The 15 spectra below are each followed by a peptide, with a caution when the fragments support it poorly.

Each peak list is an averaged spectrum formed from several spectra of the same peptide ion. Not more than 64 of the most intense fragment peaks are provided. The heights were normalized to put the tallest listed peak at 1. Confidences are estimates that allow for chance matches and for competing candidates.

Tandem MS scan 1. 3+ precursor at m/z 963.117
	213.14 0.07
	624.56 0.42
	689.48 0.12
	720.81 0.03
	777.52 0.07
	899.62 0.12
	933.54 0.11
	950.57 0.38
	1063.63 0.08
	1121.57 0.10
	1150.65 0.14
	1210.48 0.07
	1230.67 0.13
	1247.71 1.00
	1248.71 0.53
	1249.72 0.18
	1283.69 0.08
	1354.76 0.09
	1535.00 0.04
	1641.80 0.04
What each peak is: y6 at 689.48, y9 at 950.57, y10 at 1063.63, y11 at 1150.65, y12 at 1247.71, y12²⁺ at 624.56, b13 at 1283.69, b14 at 1354.76, y9-NH3 at 933.54, y12-NH3 at 1230.67, y12 isotope at 1248.71
Sequence: SSGKPM[+15.9949]AAADTSYAGQTPSLSSSVNQNSK, very likely, 90%
Mods: oxidation on M6 | Chemical formula: C117H191N35O48S | Calculated mass: 2886.3301 Da | Bonds covered: 7 of 28 | Stretches of unproven order: S1-Y13, G15-T17, V24-K29

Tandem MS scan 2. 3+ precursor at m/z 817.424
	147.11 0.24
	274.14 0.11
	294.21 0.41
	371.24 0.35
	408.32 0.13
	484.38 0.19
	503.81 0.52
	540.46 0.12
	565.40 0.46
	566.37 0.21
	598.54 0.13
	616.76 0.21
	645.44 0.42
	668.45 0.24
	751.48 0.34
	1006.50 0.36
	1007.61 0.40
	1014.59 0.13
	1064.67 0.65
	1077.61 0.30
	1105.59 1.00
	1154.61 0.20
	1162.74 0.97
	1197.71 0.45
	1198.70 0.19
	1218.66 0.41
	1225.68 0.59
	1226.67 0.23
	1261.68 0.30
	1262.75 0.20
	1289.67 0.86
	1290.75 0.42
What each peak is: y1 at 147.11, y2 at 294.21, y5 at 565.40, y9 at 1007.61, y10 at 1064.67, y12²⁺ at 616.76, y15²⁺ at 751.48, b9 at 1006.50, b9²⁺ at 503.81, b10 at 1105.59, b11 at 1218.66, b12 at 1289.67, b12²⁺ at 645.44, a10 at 1077.61, a12 at 1261.68, y5 isotope at 566.37, b12 isotope at 1290.75
Sequence: SC[+57.0215]FM[+15.9949]RPPGGVLAPGESIIATVFK, very likely, 90%
Mods: carbamidomethylation on C2 and oxidation on M4 | Chemical formula: C110H176N28O31S2 | Calculated mass: 2449.2498 Da | Bonds covered: 10 of 22 | Stretches of unproven order: S1-G8, E15-I18, A19-V21

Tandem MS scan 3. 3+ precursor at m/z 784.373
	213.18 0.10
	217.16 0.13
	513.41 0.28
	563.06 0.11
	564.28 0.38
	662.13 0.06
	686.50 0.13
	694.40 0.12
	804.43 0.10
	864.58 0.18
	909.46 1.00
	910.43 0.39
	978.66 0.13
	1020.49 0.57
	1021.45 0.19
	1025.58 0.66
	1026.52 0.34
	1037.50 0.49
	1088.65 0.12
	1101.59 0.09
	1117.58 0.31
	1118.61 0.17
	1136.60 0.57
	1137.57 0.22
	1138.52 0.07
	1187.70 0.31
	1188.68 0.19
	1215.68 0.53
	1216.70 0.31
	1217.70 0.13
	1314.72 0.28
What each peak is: y5 at 564.28, y8 at 909.46, y9 at 1037.50, y10 at 1136.60, b10 at 1215.68, b11 at 1314.72, y7-H2O at 804.43, y9-NH3 at 1020.49, a6 at 686.50, a9 at 1088.65, y8 isotope at 910.43, y9-NH3 isotope at 1021.45, y10 isotope at 1137.57, b10 isotope at 1216.70
Sequence: RIVESEIEC[+57.0215]VVQSEESNTDK, toss-up, 60%

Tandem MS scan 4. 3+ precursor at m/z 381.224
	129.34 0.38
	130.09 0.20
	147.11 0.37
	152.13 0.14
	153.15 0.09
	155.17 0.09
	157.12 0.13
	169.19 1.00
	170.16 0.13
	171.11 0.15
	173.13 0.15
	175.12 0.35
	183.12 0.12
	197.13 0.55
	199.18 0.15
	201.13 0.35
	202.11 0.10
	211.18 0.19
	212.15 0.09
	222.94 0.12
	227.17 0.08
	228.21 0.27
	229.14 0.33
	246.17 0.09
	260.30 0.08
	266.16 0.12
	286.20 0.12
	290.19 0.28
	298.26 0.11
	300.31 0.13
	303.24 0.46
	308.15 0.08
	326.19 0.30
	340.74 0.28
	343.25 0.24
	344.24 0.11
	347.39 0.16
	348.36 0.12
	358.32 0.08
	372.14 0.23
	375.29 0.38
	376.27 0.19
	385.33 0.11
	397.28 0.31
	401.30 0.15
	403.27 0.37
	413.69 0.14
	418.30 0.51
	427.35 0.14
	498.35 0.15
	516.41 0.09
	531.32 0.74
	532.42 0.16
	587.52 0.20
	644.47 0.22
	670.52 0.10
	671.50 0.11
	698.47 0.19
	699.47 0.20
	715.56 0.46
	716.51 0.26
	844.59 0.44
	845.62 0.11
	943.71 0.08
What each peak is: y1 at 147.11, y2 at 303.24, y2²⁺ at 152.13, y3 at 418.30, y4 at 531.32, y5 at 644.47, y6 at 715.56, y6²⁺ at 358.32, y7 at 844.59, y8 at 943.71, b2 at 199.18, b3 at 298.26, b4 at 427.35, y2-NH3 at 286.20, y3-NH3 at 401.30, y6-NH3 at 698.47, a2 at 171.11, b5 or b9²⁺ at 498.35, parent-H2O³⁺ at 375.29, y4 isotope at 532.42, y6 isotope at 716.51, y7 isotope at 845.62
Sequence: TPVEALLDRK, near certain, 99%
Mods: none | Chemical formula: C50H88N14O16 | Calculated mass: 1140.6503 Da | Bonds covered: 8 of 9 | Stretches of unproven order: T1-P2

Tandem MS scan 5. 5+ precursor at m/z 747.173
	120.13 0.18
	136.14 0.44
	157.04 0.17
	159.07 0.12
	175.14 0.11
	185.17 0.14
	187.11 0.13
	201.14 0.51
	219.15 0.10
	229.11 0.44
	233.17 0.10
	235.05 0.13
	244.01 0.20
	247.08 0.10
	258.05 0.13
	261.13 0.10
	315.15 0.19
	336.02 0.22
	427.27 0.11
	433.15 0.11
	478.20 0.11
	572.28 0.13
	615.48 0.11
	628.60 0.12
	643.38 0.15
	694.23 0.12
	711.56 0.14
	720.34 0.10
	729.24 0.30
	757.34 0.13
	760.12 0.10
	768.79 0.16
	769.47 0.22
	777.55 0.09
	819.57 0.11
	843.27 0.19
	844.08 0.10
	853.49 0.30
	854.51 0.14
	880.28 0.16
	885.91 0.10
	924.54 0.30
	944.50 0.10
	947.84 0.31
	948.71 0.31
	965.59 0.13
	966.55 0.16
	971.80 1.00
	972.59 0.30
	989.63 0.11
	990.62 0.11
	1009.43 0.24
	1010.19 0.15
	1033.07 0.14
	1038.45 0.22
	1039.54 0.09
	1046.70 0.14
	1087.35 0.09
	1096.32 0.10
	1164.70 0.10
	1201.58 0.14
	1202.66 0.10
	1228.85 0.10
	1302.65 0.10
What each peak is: y1 at 175.14, y4 at 572.28, y5 at 643.38, y7 at 853.49, y7²⁺ at 427.27, y9 at 1038.45, y10 at 1201.58, y11 at 1302.65, y12²⁺ at 720.34, y18²⁺ at 1046.70, y19²⁺ at 1096.32, y20²⁺ at 1164.70, y22²⁺ at 1228.85, y23³⁺ at 843.27, y27³⁺ at 971.80, b2 at 229.11, b20²⁺ at 989.63, y1-H2O at 157.04, a2 at 201.14, b8 or y22³⁺ at 819.57, immonium F at 120.13, immonium Y at 136.14, y7 isotope at 854.51, y9 isotope at 1039.54, y10 isotope at 1202.66
Sequence: VEYGDAAIAADQ[+0.9840]AGAHVISHAFPHTYGQPLAHFLR, very likely, 95%
Mods: deamidation on Q12 | Chemical formula: C170H247N47O49 | Calculated mass: 3730.8281 Da | Bonds covered: 16 of 34 | Stretches of unproven order: V1-E2, Y3-I8, A9-Q12, G14-A15, I18-H20, A21-P23, G27-Q28, P29-L30, H32-L34

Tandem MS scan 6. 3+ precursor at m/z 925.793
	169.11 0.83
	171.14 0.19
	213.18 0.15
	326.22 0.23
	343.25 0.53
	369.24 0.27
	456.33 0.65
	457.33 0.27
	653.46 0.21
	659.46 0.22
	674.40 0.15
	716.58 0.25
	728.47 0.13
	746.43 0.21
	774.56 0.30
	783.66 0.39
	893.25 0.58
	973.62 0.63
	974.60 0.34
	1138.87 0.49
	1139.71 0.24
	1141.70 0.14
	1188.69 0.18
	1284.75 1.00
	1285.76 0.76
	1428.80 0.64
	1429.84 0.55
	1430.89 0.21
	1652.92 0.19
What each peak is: y3 at 343.25, y4 at 456.33, y9 at 973.62, y12 at 1284.75, y14 at 1428.80, y15²⁺ at 783.66, y16 at 1652.92, y21²⁺ at 1138.87, b4 at 369.24, b7 at 716.58, b12²⁺ at 674.40, b14²⁺ at 746.43, y3-NH3 at 326.22, y15-H2O²⁺ at 774.56, a2 at 169.11, b17-H2O²⁺ or y25³⁺ at 893.25, y4 isotope at 457.33, y9 isotope at 974.60, y12 isotope at 1285.76, y14 isotope at 1429.84
Sequence: VPATMDTFFLSHGSPTLSIDDSIPAR, very likely, 90%
Mods: none | Chemical formula: C123H191N31O40S | Calculated mass: 2774.3585 Da | Bonds covered: 10 of 25 | Stretches of unproven order: V1-T4, D6-T7, F8-L10, G13-S14, P15-L17, S18-S22, P24-R26

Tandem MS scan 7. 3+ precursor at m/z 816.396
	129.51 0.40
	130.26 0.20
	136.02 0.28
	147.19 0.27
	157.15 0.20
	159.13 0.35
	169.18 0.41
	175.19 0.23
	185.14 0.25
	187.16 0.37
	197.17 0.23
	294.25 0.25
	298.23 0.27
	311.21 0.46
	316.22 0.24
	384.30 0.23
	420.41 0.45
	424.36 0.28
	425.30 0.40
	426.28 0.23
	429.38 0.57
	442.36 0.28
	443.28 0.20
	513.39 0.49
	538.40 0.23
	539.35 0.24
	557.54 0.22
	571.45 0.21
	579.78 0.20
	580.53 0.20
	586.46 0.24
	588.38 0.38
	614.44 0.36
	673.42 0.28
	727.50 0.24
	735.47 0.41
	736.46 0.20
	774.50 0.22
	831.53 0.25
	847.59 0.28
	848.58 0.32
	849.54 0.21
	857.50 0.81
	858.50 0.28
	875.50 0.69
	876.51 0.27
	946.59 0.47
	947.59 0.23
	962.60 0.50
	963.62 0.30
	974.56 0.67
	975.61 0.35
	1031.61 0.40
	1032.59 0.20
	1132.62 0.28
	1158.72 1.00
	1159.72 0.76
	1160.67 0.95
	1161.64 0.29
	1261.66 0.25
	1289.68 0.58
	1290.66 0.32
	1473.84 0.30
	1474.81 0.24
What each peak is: y1 at 147.19, y2 at 294.25, y3 at 425.30, y4 at 588.38, y5 at 735.47, y6 at 848.58, y7 at 962.60, y9 at 1158.72, y12 at 1473.84, b4 at 384.30, b5 at 513.39, b6 at 673.42, b7 at 774.50, b8 at 875.50, b9 at 974.56, b10 at 1031.61, b11 at 1160.67, b12 at 1289.68, y1-NH3 at 130.26, y6-NH3 at 831.53, b2-NH3 at 197.17, a9 at 946.59, y5 isotope at 736.46, y6 isotope at 849.54, b8 isotope at 876.51, y7 isotope at 963.62, b9 isotope at 975.61, y9 isotope at 1159.72, b11 isotope at 1161.64, b12 isotope at 1290.66, y12 isotope at 1474.81
Sequence: RGGLEC[+57.0215]TTVGEEPVNLFYMFK, near certain, 99%
Mods: carbamidomethylation on C6 | Chemical formula: C109H167N27O33S2 | Calculated mass: 2446.1661 Da | Bonds covered: 16 of 20 | Stretches of unproven order: R1-L4, P13-V14

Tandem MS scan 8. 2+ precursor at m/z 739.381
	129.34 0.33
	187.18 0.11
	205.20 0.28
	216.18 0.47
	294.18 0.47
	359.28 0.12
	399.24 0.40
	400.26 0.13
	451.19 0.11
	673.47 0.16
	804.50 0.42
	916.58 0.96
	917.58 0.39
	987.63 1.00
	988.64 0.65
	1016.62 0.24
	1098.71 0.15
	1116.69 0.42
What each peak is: y3 at 399.24, y7 at 916.58, y8 at 987.63, b3 at 216.18, y5-NH3 at 673.47, y9-NH3 at 1098.71, y3 isotope at 400.26, y7 isotope at 917.58, y8 isotope at 988.64
Sequence: SAGFQALIQYHSR, very likely, 90%
Mods: none | Chemical formula: C66H100N20O19 | Calculated mass: 1476.7474 Da | Bonds covered: 4 of 12 | Stretches of unproven order: S1-G3, F4-Q5, L7-Y10, H11-R13

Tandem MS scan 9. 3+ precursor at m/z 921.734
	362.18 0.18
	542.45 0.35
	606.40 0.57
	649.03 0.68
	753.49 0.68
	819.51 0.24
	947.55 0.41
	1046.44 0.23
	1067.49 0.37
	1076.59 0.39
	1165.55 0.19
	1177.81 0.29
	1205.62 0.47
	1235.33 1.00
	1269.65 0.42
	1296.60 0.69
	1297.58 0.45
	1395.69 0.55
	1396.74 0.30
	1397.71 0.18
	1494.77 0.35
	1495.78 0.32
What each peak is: y5 at 606.40, y6 at 753.49, y10 at 1269.65, b9 at 1067.49, b11 at 1296.60, b11²⁺ at 649.03, b12 at 1395.69, b13 at 1494.77, y3-NH3 or b6²⁺ at 362.18, b11 isotope at 1297.58, b12 isotope at 1396.74, b13 isotope at 1495.78
Sequence: VMDDFDTSRNDVVEEEEFVQGM[+15.9949]R, very likely, 90%
Mods: oxidation on M22 | Chemical formula: C114H175N31O45S2 | Calculated mass: 2762.1800 Da | Bonds covered: 6 of 22 | Stretches of unproven order: V1-R9, N10-D11, V19-R23

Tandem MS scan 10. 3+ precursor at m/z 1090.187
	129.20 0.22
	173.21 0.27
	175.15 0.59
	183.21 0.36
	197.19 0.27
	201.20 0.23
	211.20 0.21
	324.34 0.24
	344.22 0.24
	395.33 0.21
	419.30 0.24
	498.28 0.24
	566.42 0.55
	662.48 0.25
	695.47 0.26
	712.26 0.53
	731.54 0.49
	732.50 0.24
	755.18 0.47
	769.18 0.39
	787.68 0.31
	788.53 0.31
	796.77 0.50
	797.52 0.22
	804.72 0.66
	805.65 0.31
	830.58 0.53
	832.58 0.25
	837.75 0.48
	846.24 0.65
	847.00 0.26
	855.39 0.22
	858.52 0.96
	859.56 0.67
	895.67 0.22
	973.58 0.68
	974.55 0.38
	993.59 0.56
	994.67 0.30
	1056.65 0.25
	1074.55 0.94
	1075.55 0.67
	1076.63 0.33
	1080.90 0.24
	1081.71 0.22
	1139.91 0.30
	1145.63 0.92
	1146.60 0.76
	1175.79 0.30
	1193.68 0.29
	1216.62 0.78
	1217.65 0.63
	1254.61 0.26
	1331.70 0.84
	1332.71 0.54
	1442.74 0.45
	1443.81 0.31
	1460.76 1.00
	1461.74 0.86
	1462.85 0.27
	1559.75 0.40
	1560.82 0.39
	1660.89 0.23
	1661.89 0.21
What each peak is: y1 at 175.15, y3 at 419.30, y4 at 566.42, y5 at 695.47, y6 at 858.52, y7 at 973.58, y8 at 1074.55, y9 at 1145.63, y10 at 1216.62, y11 at 1331.70, y12 at 1460.76, y13 at 1559.75, y14 at 1660.89, b2 at 197.19, b7 at 731.54, b8 at 830.58, b9 at 993.59, b11 at 1193.68, b16²⁺ at 855.39, y8-H2O at 1056.65, b11-H2O at 1175.79, b22-H2O²⁺ at 1139.91, a4 at 395.33, b7 isotope at 732.50, y6 isotope at 859.56, y7 isotope at 974.55, b9 isotope at 994.67, y8 isotope at 1075.55, y9 isotope at 1146.60, y10 isotope at 1217.65, y11 isotope at 1332.71, y12 isotope at 1461.74, y13 isotope at 1560.82, y14 isotope at 1661.89
Sequence: VPILNGHVYSIN[+0.9840]DNATVEDAATDYEFMIR, toss-up, 60% or VPILNGHVYSINDN[+0.9840]ATVEDAATDYEFMIR, long shot, 35%
Same sequence; the site is what is uncertain.

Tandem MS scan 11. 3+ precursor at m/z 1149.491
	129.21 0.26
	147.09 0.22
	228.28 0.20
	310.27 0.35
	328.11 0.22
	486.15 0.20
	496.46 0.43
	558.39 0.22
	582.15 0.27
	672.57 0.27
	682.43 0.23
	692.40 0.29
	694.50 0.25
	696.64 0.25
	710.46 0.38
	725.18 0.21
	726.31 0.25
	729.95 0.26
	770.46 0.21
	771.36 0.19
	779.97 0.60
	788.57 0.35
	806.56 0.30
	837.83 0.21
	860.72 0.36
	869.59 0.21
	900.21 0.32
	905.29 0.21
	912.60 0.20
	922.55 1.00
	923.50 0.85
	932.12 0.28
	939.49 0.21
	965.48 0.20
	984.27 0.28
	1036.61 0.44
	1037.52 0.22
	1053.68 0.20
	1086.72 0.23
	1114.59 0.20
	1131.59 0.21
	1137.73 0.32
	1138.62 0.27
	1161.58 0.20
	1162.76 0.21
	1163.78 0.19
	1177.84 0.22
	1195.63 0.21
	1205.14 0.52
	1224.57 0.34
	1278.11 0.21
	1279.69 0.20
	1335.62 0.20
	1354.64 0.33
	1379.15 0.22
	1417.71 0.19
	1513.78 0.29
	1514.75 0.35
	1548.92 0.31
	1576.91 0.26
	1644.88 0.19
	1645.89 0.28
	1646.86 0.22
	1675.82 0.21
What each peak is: y1 at 147.09, y2 at 310.27, y3 at 496.46, y5 at 710.46, y7 at 922.55, y8 at 1036.61, y9 at 1137.73, y10 at 1224.57, y12 at 1513.78, y13 at 1644.88, b12 at 1417.71, b14²⁺ at 788.57, b15²⁺ at 837.83, y1-H2O at 129.21, y5-H2O at 692.40, y11-H2O at 1335.62, b7-H2O at 770.46, y8 isotope at 1037.52, y9 isotope at 1138.62
Sequence: VNTESC[+57.0215]PSRQEESAVQMC[+57.0215]ESTNPDDVWYK, very likely, 90%
Mods: carbamidomethylation on C6 and carbamidomethylation on C18 | Chemical formula: C141H216N40O55S3 | Calculated mass: 3445.4497 Da | Bonds covered: 13 of 28 | Stretches of unproven order: V1-E12, S13-A14, C18-E19, P23-D24, D25-V26

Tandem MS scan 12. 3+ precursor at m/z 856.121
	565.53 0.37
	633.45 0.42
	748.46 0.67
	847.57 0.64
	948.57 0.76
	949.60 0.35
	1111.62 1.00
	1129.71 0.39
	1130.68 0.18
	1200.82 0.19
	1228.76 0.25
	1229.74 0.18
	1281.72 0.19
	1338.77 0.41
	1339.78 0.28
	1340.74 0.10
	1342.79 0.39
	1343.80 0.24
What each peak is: y6 at 633.45, y7 at 748.46, y8 at 847.57, y9 at 948.57, y10 at 1111.62, y12 at 1281.72, y13 at 1338.77, b10 at 1129.71, b10²⁺ at 565.53, b11 at 1228.76, b13 at 1342.79, a11 at 1200.82, y9 isotope at 949.60, b10 isotope at 1130.68, b11 isotope at 1229.74, y13 isotope at 1339.78, b13 isotope at 1343.80
Sequence: RLSTNQNTLTVGGLYTVDSQTAVK, very likely, 90%
Mods: none | Chemical formula: C109H184N32O39 | Calculated mass: 2565.3398 Da | Bonds covered: 9 of 23 | Stretches of unproven order: R1-T10, S19-K24

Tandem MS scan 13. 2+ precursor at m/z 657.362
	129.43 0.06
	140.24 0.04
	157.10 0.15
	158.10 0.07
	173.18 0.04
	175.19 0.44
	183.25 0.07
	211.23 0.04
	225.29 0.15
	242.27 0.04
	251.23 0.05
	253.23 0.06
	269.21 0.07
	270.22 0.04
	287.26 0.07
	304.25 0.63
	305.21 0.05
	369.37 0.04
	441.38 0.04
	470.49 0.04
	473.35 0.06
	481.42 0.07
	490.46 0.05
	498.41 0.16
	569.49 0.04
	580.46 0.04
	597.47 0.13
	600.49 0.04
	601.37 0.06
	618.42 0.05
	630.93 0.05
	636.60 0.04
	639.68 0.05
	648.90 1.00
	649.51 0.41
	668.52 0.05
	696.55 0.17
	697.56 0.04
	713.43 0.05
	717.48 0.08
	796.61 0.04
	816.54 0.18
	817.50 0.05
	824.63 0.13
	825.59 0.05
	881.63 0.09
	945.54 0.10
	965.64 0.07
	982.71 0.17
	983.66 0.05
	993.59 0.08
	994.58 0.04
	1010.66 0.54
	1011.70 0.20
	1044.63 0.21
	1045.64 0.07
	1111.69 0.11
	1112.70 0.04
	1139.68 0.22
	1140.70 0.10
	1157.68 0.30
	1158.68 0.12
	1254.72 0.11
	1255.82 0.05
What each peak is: y1 at 175.19, y2 at 304.25, y4 at 490.46, y5 at 618.42, y6 at 717.48, y7 at 816.54, y8 at 945.54, y9 at 1044.63, y10 at 1157.68, b3 at 369.37, b4 at 498.41, b5 at 597.47, b6 at 696.55, b7 at 824.63, b8 at 881.63, b9 at 1010.66, b10 at 1139.68, y1-H2O at 157.10, y2-NH3 at 287.26, y5-H2O at 600.49, y5-NH3 at 601.37, b2-NH3 at 253.23, b4-NH3 at 481.42, b5-NH3 at 580.46, b9-NH3 at 993.59, a2 at 242.27, a4 at 470.49, a5 at 569.49, a6 at 668.52, a7 at 796.61, a9 at 982.71, a10 at 1111.69, b6 isotope at 697.56, y7 isotope at 817.50, b7 isotope at 825.59, b9-NH3 isotope at 994.58, b9 isotope at 1011.70, y9 isotope at 1045.64, y10 isotope at 1158.68
Sequence: RIVEVVQGEER, near certain, 99%
Mods: none | Chemical formula: C55H96N18O19 | Calculated mass: 1312.7099 Da | Bonds covered: 10 of 10 | Stretches of unproven order: none

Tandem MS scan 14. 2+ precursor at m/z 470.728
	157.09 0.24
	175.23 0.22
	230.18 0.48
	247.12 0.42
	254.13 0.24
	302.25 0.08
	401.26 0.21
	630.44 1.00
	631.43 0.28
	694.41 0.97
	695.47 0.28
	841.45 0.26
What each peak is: y6 at 694.41, y7 at 841.45, b2 at 247.12, y6 isotope at 695.47
Sequence: VM[+15.9949]ASIEM[+15.9949]K, very likely, 90%
Mods: oxidation on M2 and oxidation on M7 | Chemical formula: C38H69N9O14S2 | Calculated mass: 939.4405 Da | Bonds covered: 2 of 7 | Stretches of unproven order: A3-K8

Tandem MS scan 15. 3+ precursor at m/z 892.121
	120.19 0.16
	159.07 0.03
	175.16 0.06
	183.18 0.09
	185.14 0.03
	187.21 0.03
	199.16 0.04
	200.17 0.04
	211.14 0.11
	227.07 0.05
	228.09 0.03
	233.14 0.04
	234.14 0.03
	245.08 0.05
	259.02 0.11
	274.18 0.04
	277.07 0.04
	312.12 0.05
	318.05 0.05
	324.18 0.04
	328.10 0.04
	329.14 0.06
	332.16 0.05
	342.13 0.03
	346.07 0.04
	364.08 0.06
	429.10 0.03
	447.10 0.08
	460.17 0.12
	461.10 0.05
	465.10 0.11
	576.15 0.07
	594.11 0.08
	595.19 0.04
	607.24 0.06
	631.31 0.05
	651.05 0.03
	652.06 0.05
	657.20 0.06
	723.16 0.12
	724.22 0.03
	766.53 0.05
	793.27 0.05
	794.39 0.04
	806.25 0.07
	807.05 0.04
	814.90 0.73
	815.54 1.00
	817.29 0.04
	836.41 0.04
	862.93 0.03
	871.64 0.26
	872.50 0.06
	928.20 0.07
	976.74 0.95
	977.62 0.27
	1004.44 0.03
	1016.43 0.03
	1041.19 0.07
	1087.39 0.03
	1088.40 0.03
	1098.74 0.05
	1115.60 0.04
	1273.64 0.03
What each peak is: y1 at 175.16, y3 at 329.14, y8 at 836.41, y15²⁺ at 766.53, y16²⁺ at 814.90, y17²⁺ at 871.64, y18²⁺ at 928.20, y19²⁺ at 976.74, y20²⁺ at 1041.19, y21²⁺ at 1098.74, b2 at 277.07, b3 at 364.08, b5 at 594.11, b6 at 723.16, b15²⁺ at 793.27, y3-NH3 at 312.12, b2-H2O at 259.02, b3-H2O at 346.07, b5-H2O at 576.15, immonium F at 120.19, b5 isotope at 595.19, b6 isotope at 724.22
Sequence: [+42.0106]-SFSDDEPIIPSPNSGPRPTPIVPGR, near certain, 99%
Mods: acetylation on the N-terminus | Chemical formula: C118H184N32O39 | Calculated mass: 2673.3398 Da | Bonds covered: 13 of 24 | Stretches of unproven order: S1-F2, S11-G15, P16-R17, P18-V22, P23-G24

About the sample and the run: Source species: Zea mays. The data were collected using HCD fragmentation. Fragment m/z values are accurate only to about 0.5.